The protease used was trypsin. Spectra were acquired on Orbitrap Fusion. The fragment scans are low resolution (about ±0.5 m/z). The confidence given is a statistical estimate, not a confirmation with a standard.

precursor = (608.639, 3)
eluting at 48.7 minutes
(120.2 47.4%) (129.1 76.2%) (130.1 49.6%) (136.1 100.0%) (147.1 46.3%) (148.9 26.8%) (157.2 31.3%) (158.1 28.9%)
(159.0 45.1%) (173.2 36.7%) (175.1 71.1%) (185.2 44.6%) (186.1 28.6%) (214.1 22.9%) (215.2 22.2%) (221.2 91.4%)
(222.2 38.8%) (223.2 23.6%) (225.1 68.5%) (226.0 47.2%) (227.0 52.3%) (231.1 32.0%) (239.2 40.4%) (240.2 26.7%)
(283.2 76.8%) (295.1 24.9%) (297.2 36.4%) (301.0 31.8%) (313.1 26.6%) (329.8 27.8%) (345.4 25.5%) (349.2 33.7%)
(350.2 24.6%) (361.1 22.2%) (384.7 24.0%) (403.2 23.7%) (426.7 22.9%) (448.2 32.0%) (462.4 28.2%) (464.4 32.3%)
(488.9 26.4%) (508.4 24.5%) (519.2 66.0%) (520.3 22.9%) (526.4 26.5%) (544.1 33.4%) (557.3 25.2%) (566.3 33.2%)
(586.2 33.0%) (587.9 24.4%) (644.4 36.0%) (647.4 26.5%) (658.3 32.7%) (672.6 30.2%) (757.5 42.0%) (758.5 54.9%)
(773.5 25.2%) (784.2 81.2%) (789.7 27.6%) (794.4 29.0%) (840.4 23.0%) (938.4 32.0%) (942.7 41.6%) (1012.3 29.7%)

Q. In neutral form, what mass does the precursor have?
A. 1822.895 Da, i.e. (m/z − 1.00728) × 3.

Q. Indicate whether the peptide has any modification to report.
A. No, there is none to report.

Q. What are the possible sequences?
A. EQFDRPIGSFQAVSSR, secure

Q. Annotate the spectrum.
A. y14^2 784.2; y1 175.1; y5 519.2; immonium F 120.2; y3 349.2; y9 938.4; y4 448.2; y1-18 157.2; y7 794.4; y10^2 526.4; y6 647.4; b6 773.5

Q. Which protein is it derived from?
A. Acyl-CoA dehydrogenase (MSMEG_5907, A0R4P5), residues 252 to 267.

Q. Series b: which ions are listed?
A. b6.